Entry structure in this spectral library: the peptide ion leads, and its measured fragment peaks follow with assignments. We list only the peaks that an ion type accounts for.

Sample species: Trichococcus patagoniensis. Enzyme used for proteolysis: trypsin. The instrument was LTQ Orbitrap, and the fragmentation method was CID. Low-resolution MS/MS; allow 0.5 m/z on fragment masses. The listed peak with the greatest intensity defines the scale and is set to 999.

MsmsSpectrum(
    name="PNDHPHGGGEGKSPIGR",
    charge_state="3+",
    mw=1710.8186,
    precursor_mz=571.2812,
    masses=[442.35, 446.24, 456.83, 464.06, 479.43, 499.97, 507.89, 528.26, 529.44, 576.50, 583.30, 592.23, 624.75, 635.98, 675.58, 693.37, 698.53, 714.40, 750.84, 755.60, 807.89, 812.45, 843.50, 844.31, 998.58, 999.41, 1014.74, 1055.41, 1183.78, 1248.76],
    heights=[327, 73, 128, 472, 161, 130, 130, 167, 547, 87, 85, 390, 999, 97, 95, 150, 73, 87, 711, 68, 425, 48, 83, 45, 327, 122, 56, 57, 76, 70],
    annotation=["y4", "b4-18", "b14^3+ or y14-18^3+", "b4", "y10^2+", "b10^2+", "y11^2+", "b11^2+", "y5", "y12^2+", "b12-18^2+", "b12^2+", "y13^2+", "b13^2+", "b14-18^2+", "y14^2+", "b6", "y7", "y15^2+", "b7", "y16^2+", "b8", "y8", "y8 13C", "b10", "b10 13C", "y11", "b11", "b12", "y13"]
)
Certainty: confident